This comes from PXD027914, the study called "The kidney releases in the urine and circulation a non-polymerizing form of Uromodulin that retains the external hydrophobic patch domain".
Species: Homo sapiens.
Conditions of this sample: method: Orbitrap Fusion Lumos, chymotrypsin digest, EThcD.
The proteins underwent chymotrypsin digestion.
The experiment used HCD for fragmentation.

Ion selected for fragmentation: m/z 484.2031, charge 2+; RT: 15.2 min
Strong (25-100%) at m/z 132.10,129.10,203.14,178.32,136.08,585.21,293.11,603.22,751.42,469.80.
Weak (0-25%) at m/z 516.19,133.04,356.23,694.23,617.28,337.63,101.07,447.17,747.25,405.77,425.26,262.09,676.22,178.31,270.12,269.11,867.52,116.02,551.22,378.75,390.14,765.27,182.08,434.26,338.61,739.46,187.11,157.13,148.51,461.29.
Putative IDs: {"TC(cam)QGSC(cam)AAL": 0.99}
Mods: carbamidomethylation on C2 and carbamidomethylation on C6
Formula: C36H62N12O15S2
Precursor mass error: +1.8 ppm
Explained intensity: 37%
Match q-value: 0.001
Species: Homo sapiens
Neutral mass: 966.392 Da
Peptide ends: one end was not made by the enzyme
Residues the ladder does not order: T1-C2, S5-C6
Fragment ions: 101.07: immonium Q, 132.10: y1, 133.04: immonium C(cam), 203.14: y2, 262.09: b2, 390.14: b3, 447.17: b4, 516.19: b5-H2O, 676.22: b6-H2O, 694.23: b6, 747.25: b7-H2O, 765.27: b7